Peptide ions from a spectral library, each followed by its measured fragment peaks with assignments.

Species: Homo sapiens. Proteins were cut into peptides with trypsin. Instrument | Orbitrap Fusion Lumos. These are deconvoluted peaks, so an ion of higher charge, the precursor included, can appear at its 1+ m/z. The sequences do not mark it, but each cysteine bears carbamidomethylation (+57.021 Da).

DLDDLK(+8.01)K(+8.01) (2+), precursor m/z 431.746
BEGIN PEAKS
• 110.071|20
• 120.081|4
• 129.102|7
• 136.076|5
• 137.104|5
• 137.117|29 = y1-H2O
• 143.118|13
• 155.127|11 = y1
• 173.129|4
• 175.119|5
• 181.109|4
• 183.113|5
• 185.128|9
• 186.124|6
• 187.144|5
• 201.124|97 = a2
• 209.104|9
• 215.139|4
• 229.119|16 = b2
• 235.120|3
• 250.201|4
• 256.202|12
• 291.237|8 = y2
• 298.212|7
• 344.017|6
• 344.146|6 = b3
• 345.977|7
• 357.184|4
• 359.029|5
• 360.030|13
• 361.027|31
• 362.027|37
• 381.225|9
• 404.321|8 = y3
• 416.038|8
• 422.740|5 = prec-H2O^2
• 423.233|7 = prec-NH3^2
• 438.223|7
• 476.251|4
• 510.267|3
• 519.288|6
• 519.348|14 = y4
• 540.339|5
• 547.288|12
• 566.257|8
• 568.328|3
• 589.777|6
• 611.280|9
• 616.361|7 = y5-H2O
• 633.373|7
• 634.375|100 = y5
• 648.334|18
• 650.330|22
• 655.366|17
• 660.370|7
• 691.385|12
• 726.402|21
• 738.380|5
• 747.459|21 = y6
• 748.399|12
• 749.385|10
• 757.444|3
• 759.378|4
• 790.359|8
END PEAKS
Match confidence: high, 99%

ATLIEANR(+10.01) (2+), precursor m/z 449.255
BEGIN PEAKS
• 110.071|3
• 127.087|1
• 129.102|2
• 136.076|4
• 137.117|2
• 143.118|2
• 145.097|5 = a2
• 147.113|1
• 149.045|1
• 155.082|2 = b2-H2O
• 173.092|5 = b2
• 175.119|2
• 185.128|3 = y1
• 185.165|3
• 187.144|2
• 197.129|1
• 199.108|10
• 199.181|12
• 215.139|2
• 227.176|7
• 249.158|2
• 251.068|23
• 268.166|16 = b3-H2O
• 286.176|2 = b3
• 312.192|2
• 343.015|3
• 361.026|17
• 363.025|16
• 364.688|1
• 368.121|3
• 370.208|8 = y3
• 376.666|3
• 389.173|100
• 426.694|4
• 430.852|3
• 431.088|2
• 431.190|2
• 432.179|10
• 433.085|3
• 471.258|1
• 481.204|4
• 499.251|39 = y4
• 562.336|10
• 572.304|8
• 594.293|3
• 612.335|44 = y5
• 651.391|2
• 671.372|16
• 677.363|4
• 684.358|2
• 686.329|2
• 724.283|6
• 725.419|28 = y6
• 728.370|3
• 750.301|2
• 768.310|5
• 774.375|5
• 784.458|2
• 792.390|22
• 796.354|5
• 834.366|2
• 853.376|11
• 878.391|17
• 897.402|62
END PEAKS
Match confidence: high, 99%

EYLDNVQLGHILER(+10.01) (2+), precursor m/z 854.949
BEGIN PEAKS
• 110.071|5 = immonium H
• 120.081|4
• 123.092|2
• 129.102|5
• 131.082|2
• 136.076|4 = immonium Y
• 147.113|3
• 185.128|7 = y1
• 201.123|3 = int. LD-CO
• 229.118|3 = int. LD
• 243.134|8 = int. LE
• 249.098|9
• 265.119|11 = a2
• 267.109|12
• 274.092|4
• 293.113|10 = b2
• 314.169|4 = y2
• 342.203|9
• 343.161|4 = int. LDN
• 366.177|9
• 427.255|11 = y3
• 442.230|4 = int. LDNV
• 479.279|3 = y8-H2O^2
• 540.341|5 = y4
• 594.840|6 = y10^2
• 606.253|3
• 617.254|3 = b5-H2O
• 618.242|4 = b5-NH3
• 624.262|4
• 643.309|4
• 648.334|9
• 652.353|7 = y11^2
• 677.395|9 = y5
• 700.379|3 = y12-NH3^2
• 716.328|6 = b6-H2O
• 717.319|5
• 734.338|7 = b6
• 734.419|35 = y6
• 837.435|5
• 847.503|30 = y7
• 958.440|3
• 958.538|5 = y8-NH3
• 972.467|13
• 975.475|3 = b8
• 975.562|51 = y8
• 985.545|4
• 991.421|4
• 1045.476|2
• 1072.532|50
• 1074.630|11 = y9
• 1085.560|4
• 1132.500|5
• 1169.560|3 = b10
• 1188.678|14 = y10
• 1214.590|9
• 1235.601|3
• 1283.650|2
• 1303.699|25 = y11
• 1343.635|14
• 1416.783|22 = y12
• 1442.708|19
• 1470.287|2
• 1690.867|44
• 1708.881|100 = prec
END PEAKS
Match confidence: high, 99%